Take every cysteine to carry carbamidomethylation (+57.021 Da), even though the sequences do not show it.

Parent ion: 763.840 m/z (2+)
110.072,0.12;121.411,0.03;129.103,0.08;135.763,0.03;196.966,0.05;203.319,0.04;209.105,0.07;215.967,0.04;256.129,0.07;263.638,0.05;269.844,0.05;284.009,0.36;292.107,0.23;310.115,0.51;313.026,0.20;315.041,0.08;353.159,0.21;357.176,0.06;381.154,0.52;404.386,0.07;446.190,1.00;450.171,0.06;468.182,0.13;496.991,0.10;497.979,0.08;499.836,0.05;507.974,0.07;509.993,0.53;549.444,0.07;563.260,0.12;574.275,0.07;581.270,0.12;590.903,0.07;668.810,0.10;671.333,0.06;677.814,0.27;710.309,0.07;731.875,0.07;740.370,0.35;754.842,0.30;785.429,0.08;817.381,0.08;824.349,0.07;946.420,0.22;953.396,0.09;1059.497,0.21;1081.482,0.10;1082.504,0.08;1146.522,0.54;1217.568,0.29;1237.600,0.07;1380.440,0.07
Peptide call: GDHASLENEKPGTGD
Probability correct: 99%
Modifications: none | Theoretical neutral mass: 1525.6645 Da | Explained intensity: 67% | Cleavages seen: 10 of 14 | Source protein: Raftlin (RFTN1, Q14699) | Residues: 195-209 | Taxon: Homo sapiens | Observed mass: 1525.665 Da
Interpreted peaks: 110.072 -> Imm-H | 209.105 -> HA internal | 256.129 -> PGT internal | 292.107 -> b(3)-H2O | 310.115 -> b(3) | 353.159 -> a(4) | 357.176 -> LEN internal | 381.154 -> b(4) | 446.190 -> y(5) | 450.171 -> b(5)-H2O | 468.182 -> b(5) | 563.260 -> b(6)-H2O | 574.275 -> y(6) | 581.270 -> b(6) | 668.810 -> b(13)^2+ | 677.814 -> y(13)^2+ | 710.309 -> b(7) | 754.842 -> precursor-H2O^2+ | 817.381 -> y(8) | 824.349 -> b(8) | 946.420 -> y(9) | 953.396 -> b(9) | 1059.497 -> y(10) | 1081.482 -> b(10) | 1146.522 -> y(11) | 1217.568 -> y(12)

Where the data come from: Organism: Homo sapiens. Peptides were fragmented with HCD.